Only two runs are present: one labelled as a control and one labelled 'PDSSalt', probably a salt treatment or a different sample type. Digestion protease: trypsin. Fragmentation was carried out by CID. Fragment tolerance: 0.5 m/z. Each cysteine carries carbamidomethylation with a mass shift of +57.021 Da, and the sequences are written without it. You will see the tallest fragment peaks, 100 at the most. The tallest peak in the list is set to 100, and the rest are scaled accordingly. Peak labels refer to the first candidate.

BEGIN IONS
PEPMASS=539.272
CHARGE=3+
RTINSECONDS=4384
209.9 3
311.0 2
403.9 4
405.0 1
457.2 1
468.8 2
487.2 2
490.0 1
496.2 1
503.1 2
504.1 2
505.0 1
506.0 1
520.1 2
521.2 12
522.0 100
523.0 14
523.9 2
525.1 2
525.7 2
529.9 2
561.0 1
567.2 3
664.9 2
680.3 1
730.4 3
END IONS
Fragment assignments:
522.0 → b5
523.0 → b5 M+1
730.4 → y13 2+
567.2 → y5
525.1 → b10 2+
Suggested sequence: GVMYATEALLAEYGK, 0.90
Elemental formula: C73H114N16O23S
Calculated mass: 1614.7963 Da
Intensity explained: 73%
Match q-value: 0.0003
Observed mass: 1614.794 Da
Residues the ladder does not order: G1-V2, M3-A5, T6-L10, A11-K15